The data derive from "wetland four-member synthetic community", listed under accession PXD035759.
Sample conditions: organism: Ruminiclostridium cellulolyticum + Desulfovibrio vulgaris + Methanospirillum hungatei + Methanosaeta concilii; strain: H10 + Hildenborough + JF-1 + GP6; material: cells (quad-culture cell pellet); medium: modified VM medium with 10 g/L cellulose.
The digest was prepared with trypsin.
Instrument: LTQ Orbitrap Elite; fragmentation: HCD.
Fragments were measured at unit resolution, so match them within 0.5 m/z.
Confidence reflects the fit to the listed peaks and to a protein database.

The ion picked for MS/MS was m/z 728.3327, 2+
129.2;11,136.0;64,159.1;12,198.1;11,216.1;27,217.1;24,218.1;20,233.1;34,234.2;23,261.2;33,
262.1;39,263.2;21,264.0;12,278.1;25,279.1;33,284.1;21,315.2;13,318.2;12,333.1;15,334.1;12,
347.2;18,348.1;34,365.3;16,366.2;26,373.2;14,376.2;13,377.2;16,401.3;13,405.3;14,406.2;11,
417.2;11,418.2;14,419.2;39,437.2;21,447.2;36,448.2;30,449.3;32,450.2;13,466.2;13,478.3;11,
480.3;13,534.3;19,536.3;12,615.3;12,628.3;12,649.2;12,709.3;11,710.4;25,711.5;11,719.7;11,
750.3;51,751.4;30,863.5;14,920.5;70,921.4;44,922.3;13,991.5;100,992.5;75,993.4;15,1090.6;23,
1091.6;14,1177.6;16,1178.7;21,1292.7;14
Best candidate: YN(deam)SVAGITDESGNK
ID confidence: probable, 95%
Error: -1.1 ppm | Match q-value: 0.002
Peak identities: 261.2 -> y(2), 318.2 -> y(3), 405.3 -> y(4), 534.3 -> y(5), 649.2 -> y(6), 750.3 -> y(7), 863.5 -> y(8), 920.5 -> y(9), 991.5 -> y(10), 1090.6 -> y(11), 1177.6 -> y(12), 1292.7 -> y(13), 279.1 -> b(2), 366.2 -> b(3), 536.3 -> b(5), 129.2 -> y(1)-H2O, 262.1 -> b(2)-NH3, 348.1 -> b(3)-H2O, 447.2 -> b(4)-H2O, 437.2 -> a(4), 751.4 -> y(7) isotope, 921.4 -> y(9) isotope, 992.5 -> y(10) isotope, 1091.6 -> y(11) isotope